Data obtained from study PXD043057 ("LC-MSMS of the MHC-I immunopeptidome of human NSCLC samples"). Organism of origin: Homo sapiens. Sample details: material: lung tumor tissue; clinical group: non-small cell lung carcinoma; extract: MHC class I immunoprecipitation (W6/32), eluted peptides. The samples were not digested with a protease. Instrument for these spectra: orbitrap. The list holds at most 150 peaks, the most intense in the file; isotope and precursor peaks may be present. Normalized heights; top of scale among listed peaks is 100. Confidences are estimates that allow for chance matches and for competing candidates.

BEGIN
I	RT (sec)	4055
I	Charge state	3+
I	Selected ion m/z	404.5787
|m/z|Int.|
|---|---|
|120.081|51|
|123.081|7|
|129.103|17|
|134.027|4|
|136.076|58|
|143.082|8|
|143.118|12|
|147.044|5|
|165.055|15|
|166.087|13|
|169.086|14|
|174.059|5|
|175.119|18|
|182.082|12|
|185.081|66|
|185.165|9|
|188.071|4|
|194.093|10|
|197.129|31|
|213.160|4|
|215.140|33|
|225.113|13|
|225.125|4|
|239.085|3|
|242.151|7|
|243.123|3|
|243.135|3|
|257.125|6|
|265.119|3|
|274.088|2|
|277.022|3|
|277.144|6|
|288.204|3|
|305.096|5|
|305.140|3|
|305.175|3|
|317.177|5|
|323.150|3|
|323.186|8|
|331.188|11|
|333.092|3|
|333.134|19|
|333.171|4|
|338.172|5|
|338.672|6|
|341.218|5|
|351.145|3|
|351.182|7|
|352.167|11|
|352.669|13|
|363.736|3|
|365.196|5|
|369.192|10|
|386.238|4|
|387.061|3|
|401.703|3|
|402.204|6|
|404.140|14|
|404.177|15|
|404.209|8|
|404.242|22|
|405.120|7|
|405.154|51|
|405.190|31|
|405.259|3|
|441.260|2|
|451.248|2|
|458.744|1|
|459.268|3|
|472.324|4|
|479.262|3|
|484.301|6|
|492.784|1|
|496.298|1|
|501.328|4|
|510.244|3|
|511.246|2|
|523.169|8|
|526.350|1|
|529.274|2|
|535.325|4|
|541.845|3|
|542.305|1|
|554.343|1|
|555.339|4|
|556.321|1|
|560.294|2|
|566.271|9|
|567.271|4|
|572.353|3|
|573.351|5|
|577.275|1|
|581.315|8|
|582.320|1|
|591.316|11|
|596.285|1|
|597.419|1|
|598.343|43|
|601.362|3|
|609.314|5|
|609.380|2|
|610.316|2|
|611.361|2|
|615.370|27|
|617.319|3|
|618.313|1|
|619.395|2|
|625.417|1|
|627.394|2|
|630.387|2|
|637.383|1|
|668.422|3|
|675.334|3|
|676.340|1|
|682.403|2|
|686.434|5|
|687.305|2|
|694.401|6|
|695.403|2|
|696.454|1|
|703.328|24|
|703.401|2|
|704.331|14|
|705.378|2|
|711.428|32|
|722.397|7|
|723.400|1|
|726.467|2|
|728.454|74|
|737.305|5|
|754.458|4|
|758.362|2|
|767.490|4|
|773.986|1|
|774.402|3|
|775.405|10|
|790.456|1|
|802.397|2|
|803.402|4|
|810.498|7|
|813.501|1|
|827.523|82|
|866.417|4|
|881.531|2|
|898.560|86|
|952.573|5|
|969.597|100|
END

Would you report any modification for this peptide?
Negative.

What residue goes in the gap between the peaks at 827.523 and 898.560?
Difference 71.037, in line with alanine (A) (residue mass 71.037).

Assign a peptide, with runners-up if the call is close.
ELAAVINGRIR
Assignment confidence: near certain, 99%

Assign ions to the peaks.
  143.082 int AA
  175.119 y(1)+
  185.165 int VI-CO
  213.160 int VI
  215.140 a(2)+
  225.125 b(2)-H2O+
  242.151 int AAV
  243.135 b(2)+
  288.204 y(2)+
  441.260 int INGR
  484.301 y(4)-NH3+
  501.328 y(4)+
  541.845 y(10)++
  598.343 y(5)-NH3+
  615.370 y(5)+
  711.428 y(6)-NH3+
  728.454 y(6)+
  810.498 y(7)-NH3+
  827.523 y(7)+
  881.531 y(8)-NH3+
  898.560 y(8)+
  952.573 y(9)-NH3+
  969.597 y(9)+

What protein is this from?
Large proline-rich protein BAG6 (BAG6, P46379), residues 890 to 900.